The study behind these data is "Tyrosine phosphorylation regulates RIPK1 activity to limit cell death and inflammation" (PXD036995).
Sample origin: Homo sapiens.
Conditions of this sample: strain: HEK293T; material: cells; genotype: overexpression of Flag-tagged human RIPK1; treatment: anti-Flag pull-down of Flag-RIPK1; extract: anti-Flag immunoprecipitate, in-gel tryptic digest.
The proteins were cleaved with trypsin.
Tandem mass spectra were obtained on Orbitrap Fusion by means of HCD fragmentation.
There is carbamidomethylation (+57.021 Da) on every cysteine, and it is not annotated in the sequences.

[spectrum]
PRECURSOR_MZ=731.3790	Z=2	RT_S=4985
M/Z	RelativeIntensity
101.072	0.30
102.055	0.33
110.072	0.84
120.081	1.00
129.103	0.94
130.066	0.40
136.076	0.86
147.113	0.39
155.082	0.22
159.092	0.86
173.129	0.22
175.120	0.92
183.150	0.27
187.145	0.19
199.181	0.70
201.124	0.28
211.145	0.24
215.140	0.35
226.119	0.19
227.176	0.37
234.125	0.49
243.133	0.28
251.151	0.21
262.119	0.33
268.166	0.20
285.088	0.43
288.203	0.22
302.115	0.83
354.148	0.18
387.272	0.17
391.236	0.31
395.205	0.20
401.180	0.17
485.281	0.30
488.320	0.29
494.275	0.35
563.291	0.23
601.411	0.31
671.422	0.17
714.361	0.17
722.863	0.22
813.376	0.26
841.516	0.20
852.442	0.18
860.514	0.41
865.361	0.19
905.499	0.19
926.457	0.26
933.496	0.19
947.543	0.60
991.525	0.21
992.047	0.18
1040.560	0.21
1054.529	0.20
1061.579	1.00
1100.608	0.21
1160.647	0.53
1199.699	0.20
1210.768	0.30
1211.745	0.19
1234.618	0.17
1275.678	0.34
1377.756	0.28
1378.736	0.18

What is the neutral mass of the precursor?
(m/z − 1.00728) × 2 = 1460.743 Da.

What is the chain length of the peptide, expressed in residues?
Peptide length = 12 residues.

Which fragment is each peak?
1061.579	y9
175.120	y1
159.092	W immonium
302.115	b2
947.543	y8
1160.647	y10
860.514	y7
1275.678	y11
601.411	y5
101.072	Q immonium
488.320	y4
288.203	y2
722.863	p-17^2
387.272	y3
401.180	b3

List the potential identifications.
WDVNSQMLTVLR (90%)

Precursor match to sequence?
The expected m/z is 731.3796, making the error -0.8 ppm.

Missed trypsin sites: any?
Missed cleavages: none.

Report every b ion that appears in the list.
b2 and b3.